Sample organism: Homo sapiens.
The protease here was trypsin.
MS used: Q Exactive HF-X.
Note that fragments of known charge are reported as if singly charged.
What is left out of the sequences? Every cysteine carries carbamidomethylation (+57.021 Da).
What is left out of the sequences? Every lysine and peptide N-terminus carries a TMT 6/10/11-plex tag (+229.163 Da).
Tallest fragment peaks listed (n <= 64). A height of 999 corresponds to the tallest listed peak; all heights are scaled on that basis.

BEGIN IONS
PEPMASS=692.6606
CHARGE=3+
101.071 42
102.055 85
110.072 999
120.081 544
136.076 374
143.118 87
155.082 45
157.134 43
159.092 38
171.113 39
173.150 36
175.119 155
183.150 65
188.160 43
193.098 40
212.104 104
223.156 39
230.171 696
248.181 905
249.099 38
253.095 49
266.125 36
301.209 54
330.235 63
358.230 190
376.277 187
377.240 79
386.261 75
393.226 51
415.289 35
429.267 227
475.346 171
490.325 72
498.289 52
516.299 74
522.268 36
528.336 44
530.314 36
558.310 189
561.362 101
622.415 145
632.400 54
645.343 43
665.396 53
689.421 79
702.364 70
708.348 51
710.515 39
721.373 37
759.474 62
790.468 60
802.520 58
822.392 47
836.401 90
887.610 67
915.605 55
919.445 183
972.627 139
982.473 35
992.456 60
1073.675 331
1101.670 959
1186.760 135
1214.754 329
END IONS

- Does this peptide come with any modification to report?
  Nope.

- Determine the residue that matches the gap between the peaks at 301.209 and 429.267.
  Taking the difference yields 128.058, in agreement with glutamine (Q), residue mass 128.059.

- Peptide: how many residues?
  Peptide length = 15 residues.

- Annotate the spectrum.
  y1 +R (175.119); y3 +FA (393.226); y4 +E (522.268); y5 +W (708.348); y6 +N (822.392); y7 +P (919.445); b1 +A (301.209); b2 +Q (429.267); b3 +E (558.310); b4 +Y (721.373); b5 +D (836.401); b7-H2O (992.456); a3 (530.314); imm(Q) (101.071); imm(E) (102.055); imm(F) (120.081); imm(Y) (136.076); imm(W) (159.092); intact tag (230.171)

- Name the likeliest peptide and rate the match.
  AQEYDSSFPNWEFAR
Match confidence: 99%

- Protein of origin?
  Kinesin-like protein KIF2C (KIF2C, Q99661), residues 220 to 234.

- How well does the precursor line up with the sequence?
  Calc. m/z 692.6602, error +0.6 ppm.

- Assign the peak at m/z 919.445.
  It is y7 at m/z 919.445: the last 7 residues (PNWEFAR), charge 1+.

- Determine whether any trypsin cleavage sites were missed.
  No.